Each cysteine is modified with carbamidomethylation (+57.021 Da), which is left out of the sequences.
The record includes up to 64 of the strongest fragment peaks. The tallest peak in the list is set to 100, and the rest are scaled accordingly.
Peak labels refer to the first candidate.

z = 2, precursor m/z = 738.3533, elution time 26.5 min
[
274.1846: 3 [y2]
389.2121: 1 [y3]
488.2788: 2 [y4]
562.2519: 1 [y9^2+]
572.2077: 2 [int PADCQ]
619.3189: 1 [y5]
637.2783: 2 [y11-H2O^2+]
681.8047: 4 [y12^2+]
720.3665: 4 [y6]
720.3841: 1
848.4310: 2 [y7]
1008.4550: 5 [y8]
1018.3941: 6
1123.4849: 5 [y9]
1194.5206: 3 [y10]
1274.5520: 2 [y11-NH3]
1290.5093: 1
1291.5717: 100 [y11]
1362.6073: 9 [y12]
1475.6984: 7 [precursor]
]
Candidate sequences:
#1 LAPADCQTMVDVR (99%)
Error: +0.8 ppm
Share of listed intensity explained: 95%
Bonds covered: 11 of 12
Protein: chorismate mutase (CCNA_01173, A0A0H3C6N4)
Protein positions: 12-24
Order taken from the database: V12-R13

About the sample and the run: Organism of origin: Caulobacter vibrioides NA1000. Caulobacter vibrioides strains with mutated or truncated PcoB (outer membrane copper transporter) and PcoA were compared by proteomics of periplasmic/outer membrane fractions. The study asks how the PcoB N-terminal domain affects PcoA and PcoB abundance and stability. Experimental condition: strain: NA1000; medium: PYE. Cleaved with trypsin. Measured on timsTOF Pro.